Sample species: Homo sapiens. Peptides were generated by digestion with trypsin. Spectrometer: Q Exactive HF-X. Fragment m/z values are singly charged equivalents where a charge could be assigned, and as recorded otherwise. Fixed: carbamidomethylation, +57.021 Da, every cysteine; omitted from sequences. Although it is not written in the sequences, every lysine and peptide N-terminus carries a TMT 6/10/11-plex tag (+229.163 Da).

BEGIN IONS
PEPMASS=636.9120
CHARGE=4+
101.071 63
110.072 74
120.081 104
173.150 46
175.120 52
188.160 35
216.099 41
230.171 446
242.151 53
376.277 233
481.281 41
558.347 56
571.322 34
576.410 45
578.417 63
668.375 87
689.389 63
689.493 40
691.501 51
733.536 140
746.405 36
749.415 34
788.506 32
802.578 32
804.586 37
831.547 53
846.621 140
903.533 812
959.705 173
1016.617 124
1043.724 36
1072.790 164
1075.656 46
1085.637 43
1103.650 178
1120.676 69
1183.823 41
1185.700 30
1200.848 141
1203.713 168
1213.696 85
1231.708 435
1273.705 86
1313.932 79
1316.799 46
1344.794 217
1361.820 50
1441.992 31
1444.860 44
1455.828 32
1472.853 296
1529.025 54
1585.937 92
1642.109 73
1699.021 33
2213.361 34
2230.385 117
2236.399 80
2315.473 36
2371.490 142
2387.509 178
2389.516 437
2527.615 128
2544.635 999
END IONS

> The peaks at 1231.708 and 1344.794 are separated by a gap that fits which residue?
The gap equals 113.086 and corresponds to leucine or isoleucine (L/I), which has a residue mass of 113.084.

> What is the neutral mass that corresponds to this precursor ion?
Neutral mass: 2543.619 Da; formula: (m/z − 1.00728) × 4.

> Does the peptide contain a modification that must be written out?
Nope.

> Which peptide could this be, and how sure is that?
1) SKNDLSQLQLLIKK (near certain)

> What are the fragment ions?
Q immonium = 101.071, int SQ = 216.099, intact tag = 230.171, int QL = 242.151, y1 = 376.277, y2 = 733.536, b3 = 788.506, y3 = 846.621, b4 = 903.533, y4 = 959.705, b5 = 1016.617, y5 = 1072.790, a6 = 1075.656, b6-H2O = 1085.637, b6 = 1103.650, y6-NH3 = 1183.823, y6 = 1200.848, a7 = 1203.713, b7-H2O = 1213.696, b7 = 1231.708, y7 = 1313.932, a8 = 1316.799, b8 = 1344.794, y8 = 1441.992, a9 = 1444.860, b9-NH3 = 1455.828, b9 = 1472.853, y9 = 1529.025, b10 = 1585.937, y10 = 1642.109, b11 = 1699.021, precursor = 2544.635

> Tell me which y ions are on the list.
y1, y2, y3, y4, y5, y6, y7, y8, y9 and y10.

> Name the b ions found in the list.
b3, b4, b5, b6, b7, b8, b9, b10 and b11.

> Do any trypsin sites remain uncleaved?
Number missed: 2, directly after K2 and K13.